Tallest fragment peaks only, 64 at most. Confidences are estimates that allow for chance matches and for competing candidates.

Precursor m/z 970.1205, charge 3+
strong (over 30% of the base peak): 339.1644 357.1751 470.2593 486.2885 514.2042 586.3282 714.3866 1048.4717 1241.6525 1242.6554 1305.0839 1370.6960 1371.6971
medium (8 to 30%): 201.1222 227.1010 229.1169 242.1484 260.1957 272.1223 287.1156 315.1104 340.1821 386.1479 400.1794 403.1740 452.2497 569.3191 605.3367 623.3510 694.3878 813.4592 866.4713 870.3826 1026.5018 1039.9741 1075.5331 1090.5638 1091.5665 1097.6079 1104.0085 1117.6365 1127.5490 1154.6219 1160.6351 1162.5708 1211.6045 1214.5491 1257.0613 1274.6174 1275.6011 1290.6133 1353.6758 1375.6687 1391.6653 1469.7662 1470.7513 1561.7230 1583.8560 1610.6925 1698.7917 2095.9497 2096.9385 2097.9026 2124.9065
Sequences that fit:
#1 SVLPGC(+57.02)AQPWNHGETFTC(+57.02)TAAHPELK: 98%
Calculated mass: 2907.3432 Da | Matched intensity: 33% | Bond coverage: 13 of 25 | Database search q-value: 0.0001 | Measured neutral mass: 2907.340 Da | Termini: one end was not made by the enzyme
Ions assigned: 260.1957 y2, 315.1104 int(PGC(+57.02)), 386.1479 int(PGC(+57.02)A), 486.2885 y4, 514.2042 int(PGC(+57.02)AQ), 605.3367 y5-H2O, 623.3510 y5, 694.3878 y6, 866.4713 y8, 1026.5018 y9, 1039.9741 y18-NH3(2+), 1048.4717 y18(2+), 1104.0085 y19-NH3(2+), 1127.5490 y10, 1274.6174 y11, 1305.0839 y23(2+), 1375.6687 y12, 1561.7230 y14, 1698.7917 y15, 2095.9497 y18, 2096.9385 y18 isotope

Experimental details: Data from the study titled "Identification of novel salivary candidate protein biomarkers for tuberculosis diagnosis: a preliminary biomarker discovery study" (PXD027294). The sample was taken from Homo sapiens. The sample: material: saliva. The peptides result from digestion with trypsin. The fragmentation method was HCD, and the measurements were made on Q Exactive.